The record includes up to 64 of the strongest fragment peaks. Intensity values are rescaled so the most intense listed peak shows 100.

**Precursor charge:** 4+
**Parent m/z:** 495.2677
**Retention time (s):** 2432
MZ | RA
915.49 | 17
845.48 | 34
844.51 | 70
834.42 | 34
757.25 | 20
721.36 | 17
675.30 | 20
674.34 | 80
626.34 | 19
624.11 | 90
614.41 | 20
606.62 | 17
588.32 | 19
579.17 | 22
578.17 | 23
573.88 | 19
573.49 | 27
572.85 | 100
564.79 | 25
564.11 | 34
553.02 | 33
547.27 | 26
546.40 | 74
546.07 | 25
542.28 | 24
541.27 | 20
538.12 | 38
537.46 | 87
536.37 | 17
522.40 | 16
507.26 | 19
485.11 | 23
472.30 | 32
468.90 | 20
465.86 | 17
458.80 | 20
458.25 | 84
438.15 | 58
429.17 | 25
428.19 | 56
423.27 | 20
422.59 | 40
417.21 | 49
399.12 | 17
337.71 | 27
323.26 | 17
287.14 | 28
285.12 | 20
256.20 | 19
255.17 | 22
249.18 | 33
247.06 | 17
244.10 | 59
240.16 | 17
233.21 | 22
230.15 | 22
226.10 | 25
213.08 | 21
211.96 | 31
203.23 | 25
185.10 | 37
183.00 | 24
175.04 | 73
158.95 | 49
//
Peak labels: 158.95 = immonium W, 175.04 = y1, 226.10 = b3, 285.12 = y2-H2O, 323.26 = b4, 337.71 = y6++, 417.21 = y4, 458.25 = y9++, 537.46 = y11++, 546.40 = y5, 547.27 = y5 M+1, 572.85 = y12++, 624.11 = b6, 674.34 = y6, 675.30 = y6 M+1, 721.36 = b7, 834.42 = b8, 844.51 = y8, 845.48 = y8 M+1, 915.49 = y9
Peptide matches:
1. APGPWDPLASAAGLKEGGKR (prob. 99%)
Modified residues: none; Molecular formula: C88H140N26O26; Calculated monoisotopic mass: 1977.0432 Da; Mass error: -0.8 ppm; Intensity explained: 46%; Bond coverage: 12 of 19; Protein match: DnaJ homolog subfamily B member 6 (DNAJB6, O75190); Observed mass: 1977.042 Da

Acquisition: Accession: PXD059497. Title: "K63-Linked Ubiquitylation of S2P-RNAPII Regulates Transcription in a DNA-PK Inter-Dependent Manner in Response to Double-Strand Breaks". The sample was sourced from Homo sapiens. The digest was prepared with trypsin. MS2 spectra: HCD, acquired on Orbitrap Fusion Lumos. Fragment tolerance: 0.5 m/z.